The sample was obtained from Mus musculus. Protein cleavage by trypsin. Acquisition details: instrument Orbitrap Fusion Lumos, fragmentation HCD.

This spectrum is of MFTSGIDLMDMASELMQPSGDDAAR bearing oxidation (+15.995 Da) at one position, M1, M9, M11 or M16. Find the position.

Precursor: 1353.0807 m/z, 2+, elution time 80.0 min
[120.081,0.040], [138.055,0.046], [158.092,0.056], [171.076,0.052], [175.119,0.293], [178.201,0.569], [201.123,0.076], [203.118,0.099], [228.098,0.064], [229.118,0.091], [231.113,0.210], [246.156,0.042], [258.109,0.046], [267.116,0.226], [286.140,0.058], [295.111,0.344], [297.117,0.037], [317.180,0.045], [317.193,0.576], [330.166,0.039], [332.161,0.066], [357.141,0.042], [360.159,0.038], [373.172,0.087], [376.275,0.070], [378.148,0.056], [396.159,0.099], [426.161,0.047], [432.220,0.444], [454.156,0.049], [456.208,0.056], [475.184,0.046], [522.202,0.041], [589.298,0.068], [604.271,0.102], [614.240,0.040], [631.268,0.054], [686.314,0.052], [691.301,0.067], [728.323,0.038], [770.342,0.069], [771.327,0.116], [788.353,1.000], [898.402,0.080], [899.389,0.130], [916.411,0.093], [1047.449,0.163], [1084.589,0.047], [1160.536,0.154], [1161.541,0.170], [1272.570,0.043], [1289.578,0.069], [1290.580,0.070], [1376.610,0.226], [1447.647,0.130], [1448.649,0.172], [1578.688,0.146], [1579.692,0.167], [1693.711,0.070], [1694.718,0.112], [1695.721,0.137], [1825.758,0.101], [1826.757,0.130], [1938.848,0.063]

It sits on M1: M(ox)FTSGIDLMDMASELMQPSGDDAAR. The evidence from b2 at 295.111 and b3 at 396.159 fits M1 and not M9. b2 at 295.111, b3 at 396.159 and y15 at 1578.688 will fit M1 but will not fit M11. The signal assigned to b2 at 295.111, y10 at 1047.449 and y13 at 1376.610 is compatible with M1 and not with M16.

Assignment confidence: very strong
Assigned peaks:
120.081  imm(F)
158.092  y1-NH3
175.119  y1
201.123  int ID-CO
229.118  int ID
231.113  b2-CH4SO
246.156  y2
258.109  int DAA
267.116  a2
286.140  int GID
295.111  b2
317.193  y3
330.166  int SEL
332.161  b3-CH4SO
357.141  int PSGD
360.159  int DLM
373.172  int SGID
378.148  b3-H2O
396.159  b3
432.220  y4
475.184  int DLMD
522.202  b5-H2O
589.298  b6-CH4SO
604.271  y6
691.301  y7
770.342  y8-H2O
771.327  y8-NH3
788.353  y8
898.402  y9-H2O
899.389  y9-NH3
916.411  y9
1047.449  y10
1160.536  y11
1161.541  y11 M+1
1289.578  y12
1290.580  y12 M+1
1376.610  y13
1447.647  y14
1448.649  y14 M+1
1578.688  y15
1579.692  y15 M+1
1693.711  y16
1694.718  y16 M+1
1695.721  y16 M+2